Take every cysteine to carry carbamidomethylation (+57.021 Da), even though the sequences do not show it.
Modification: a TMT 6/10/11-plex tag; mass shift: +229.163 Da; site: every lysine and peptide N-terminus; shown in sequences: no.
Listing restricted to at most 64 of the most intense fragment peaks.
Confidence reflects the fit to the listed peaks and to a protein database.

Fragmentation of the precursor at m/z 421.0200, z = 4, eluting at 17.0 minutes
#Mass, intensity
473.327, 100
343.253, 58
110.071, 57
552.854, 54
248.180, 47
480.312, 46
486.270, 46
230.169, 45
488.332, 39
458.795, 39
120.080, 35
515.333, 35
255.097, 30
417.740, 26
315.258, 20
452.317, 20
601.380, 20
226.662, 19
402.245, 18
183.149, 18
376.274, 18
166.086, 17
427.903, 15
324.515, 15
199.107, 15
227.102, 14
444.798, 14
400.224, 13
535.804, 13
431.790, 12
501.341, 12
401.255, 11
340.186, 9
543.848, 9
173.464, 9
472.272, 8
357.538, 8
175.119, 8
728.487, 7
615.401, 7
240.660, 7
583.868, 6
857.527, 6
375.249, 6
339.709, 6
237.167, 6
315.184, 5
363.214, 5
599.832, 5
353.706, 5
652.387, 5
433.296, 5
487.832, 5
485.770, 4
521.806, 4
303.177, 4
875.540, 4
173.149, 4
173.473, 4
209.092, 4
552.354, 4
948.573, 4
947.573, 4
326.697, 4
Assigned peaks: y1 at 175.119 | y2 at 303.177 | y3 at 402.245 | y4 at 515.333 | y5 at 652.387 | y5(2+) at 326.697 | b1 at 343.253 | b4(2+) at 458.795 | b6(2+) at 583.868 | a1 at 315.258 | imm(H) at 110.071 | intact tag at 230.169
Match: LKSELHLVQR
Chance of being right: 90%
Mods: only the fixed ones | Bond coverage: 7 of 9 | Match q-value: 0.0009 | Source protein: Putative cell fusion protein (CTHT_0014600, G0S1S1) | Taxon: Chaetomium thermophilum

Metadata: The sample comes from Thermochaetoides thermophila. Experimental condition: strain: CGMCC 3.17990; material: mycelium; medium: CCM medium; time: 3 days growth; temperature: 30, 50 and 55 °C mixed in one TMT set; fraction: 6. Protease: trypsin. MS/MS on Q Exactive Plus, fragmentation by HCD.